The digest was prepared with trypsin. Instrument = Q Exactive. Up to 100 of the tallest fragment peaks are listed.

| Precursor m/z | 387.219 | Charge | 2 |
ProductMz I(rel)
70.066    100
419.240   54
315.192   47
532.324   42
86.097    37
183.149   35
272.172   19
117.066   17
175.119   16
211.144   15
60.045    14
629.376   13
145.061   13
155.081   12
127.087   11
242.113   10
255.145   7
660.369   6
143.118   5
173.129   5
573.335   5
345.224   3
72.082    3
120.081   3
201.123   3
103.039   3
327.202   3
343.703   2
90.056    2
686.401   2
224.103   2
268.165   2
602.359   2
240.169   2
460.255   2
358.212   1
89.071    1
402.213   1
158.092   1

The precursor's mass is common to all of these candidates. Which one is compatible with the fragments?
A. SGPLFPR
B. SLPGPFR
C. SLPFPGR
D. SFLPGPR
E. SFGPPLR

A
Matched b and y ions: 10 for A, 5 for B, 4 for C, 4 for D and 3 for E.

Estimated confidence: 0.99
Peak assignments: [(70.066, "immonium P"), (419.240, "y3"), (315.192, "y5^2"), (532.324, "y4"), (86.097, "immonium L/I"), (183.149, "internal PL-28"), (272.172, "y2"), (117.066, "a2"), (175.119, "y1"), (211.144, "internal PL"), (60.045, "a1"), (629.376, "y5"), (145.061, "b2"), (155.081, "internal GP"), (127.087, "internal GP-28"), (242.113, "b3"), (255.145, "y2-17"), (120.081, "immonium F"), (343.703, "y6^2"), (686.401, "y6"), (224.103, "b3-18"), (268.165, "internal GPL"), (358.212, "internal PLF"), (402.213, "y3-17"), (158.092, "y1-17")]